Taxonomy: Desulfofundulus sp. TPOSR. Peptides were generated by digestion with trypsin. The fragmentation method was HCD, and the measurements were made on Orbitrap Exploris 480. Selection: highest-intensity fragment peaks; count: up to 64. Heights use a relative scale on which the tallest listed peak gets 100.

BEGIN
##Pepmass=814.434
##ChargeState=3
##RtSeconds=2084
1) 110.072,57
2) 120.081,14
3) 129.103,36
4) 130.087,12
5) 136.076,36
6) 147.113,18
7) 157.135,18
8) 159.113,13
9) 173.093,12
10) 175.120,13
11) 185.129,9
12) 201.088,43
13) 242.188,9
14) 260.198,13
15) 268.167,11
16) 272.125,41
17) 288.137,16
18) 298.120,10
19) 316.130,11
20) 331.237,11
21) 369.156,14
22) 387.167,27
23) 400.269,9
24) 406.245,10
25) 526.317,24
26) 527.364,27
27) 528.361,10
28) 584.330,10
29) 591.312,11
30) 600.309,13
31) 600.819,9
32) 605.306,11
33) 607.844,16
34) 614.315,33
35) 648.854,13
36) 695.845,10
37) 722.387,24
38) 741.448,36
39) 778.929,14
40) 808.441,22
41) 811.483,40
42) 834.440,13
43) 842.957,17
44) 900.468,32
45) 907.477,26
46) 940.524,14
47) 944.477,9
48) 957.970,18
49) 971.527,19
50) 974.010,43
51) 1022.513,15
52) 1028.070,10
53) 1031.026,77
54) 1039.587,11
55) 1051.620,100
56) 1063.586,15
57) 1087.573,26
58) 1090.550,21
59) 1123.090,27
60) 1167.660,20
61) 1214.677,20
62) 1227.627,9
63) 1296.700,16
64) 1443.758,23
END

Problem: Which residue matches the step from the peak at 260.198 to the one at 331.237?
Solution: The step is 71.039; alanine (A) has residue mass 71.037 and matches it.

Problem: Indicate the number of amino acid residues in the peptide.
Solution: Its length is 21 residues.

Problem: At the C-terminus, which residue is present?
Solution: K, that is, lysine.

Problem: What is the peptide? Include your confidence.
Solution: EWALKGLEYHYPEQGLPVALK
Estimated confidence: near certain, 99%
Not ruled out: none close

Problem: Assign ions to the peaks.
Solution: 110.072 (imm H) | 129.103 (y1-H2O) | 130.087 (y1-NH3) | 136.076 (imm Y) | 147.113 (y1) | 157.135 (internal-AL-CO) | 185.129 (internal-AL) | 242.188 (y2-H2O) | 260.198 (y2) | 268.167 (internal-GLP) | 288.137 (a2) | 298.120 (b2-H2O) | 316.130 (b2) | 331.237 (y3) | 369.156 (b3-H2O) | 387.167 (b3) | 526.317 (y10++) | 527.364 (y5) | 605.306 (b10-H2O++) | 607.844 (y11++) | 614.315 (b10++) | 695.845 (b11++) | 808.441 (precursor-H2O+++) | 907.477 (y16++) | 957.970 (b16++) | 971.527 (y17++) | 1028.070 (y18++) | 1051.620 (y10) | 1063.586 (y19++) | 1090.550 (b9) | 1214.677 (y11) | 1227.627 (b10)

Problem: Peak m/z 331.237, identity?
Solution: For m/z 331.237, the assignment is y3: the last 3 residues (ALK), charge 1+.

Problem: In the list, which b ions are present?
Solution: b2, b3, b9, b10, b11 and b16.

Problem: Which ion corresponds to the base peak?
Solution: m/z 1051.620 is identified as y10, representing the last 10 residues (PEQGLPVALK), charge 1+.

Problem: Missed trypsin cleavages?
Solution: 1 in total, after K5.